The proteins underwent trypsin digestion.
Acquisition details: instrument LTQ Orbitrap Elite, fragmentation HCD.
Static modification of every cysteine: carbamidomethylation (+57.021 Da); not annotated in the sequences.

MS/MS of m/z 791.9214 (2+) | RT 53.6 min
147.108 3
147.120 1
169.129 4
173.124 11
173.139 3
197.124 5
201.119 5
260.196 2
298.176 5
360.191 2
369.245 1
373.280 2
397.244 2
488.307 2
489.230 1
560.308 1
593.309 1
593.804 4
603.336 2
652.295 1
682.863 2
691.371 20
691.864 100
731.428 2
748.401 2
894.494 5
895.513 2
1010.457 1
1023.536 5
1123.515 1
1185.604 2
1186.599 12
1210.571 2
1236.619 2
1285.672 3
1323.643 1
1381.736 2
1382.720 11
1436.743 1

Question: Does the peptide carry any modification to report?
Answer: Yes. Reportable: deamidation on Q6.

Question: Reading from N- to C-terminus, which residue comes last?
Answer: Lysine, K.

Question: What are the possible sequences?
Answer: SLPVYQ(+0.98)YKDDLLK
Certainty: firm, 99%

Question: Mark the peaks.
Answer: y11^2 (691.86) | y9 (1186.60) | y11 (1382.72) | y8 (1023.54) | y7 (894.49) | b3 (298.18) | y9^2 (593.80) | y10 (1285.67) | b4 (397.24) | y3 (373.28) | int. PVY (360.19) | y6 (731.43) | y2 (260.20) | y4 (488.31) | y12^2 (748.40) | y11-18^2 (682.86) | y5 (603.34) | b10 (1210.57) | b11 (1323.64) | b12 (1436.74) | b5 (560.31) | int. PVYQ(+0.98)Y (652.30)

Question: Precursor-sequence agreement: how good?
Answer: Theoretical m/z 791.9218; mass error -0.5 ppm.

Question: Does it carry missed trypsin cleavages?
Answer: 1, C-terminal to K8.

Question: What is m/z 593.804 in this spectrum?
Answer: What appears at m/z 593.804 is y9^2, namely the last 9 residues (YQYKDDLLK), charge 2+.

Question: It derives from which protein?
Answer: Pre-mRNA-splicing factor ATP-dependent RNA helicase-like protein cdc28 (cdc28, Q10752), residues 417 to 429.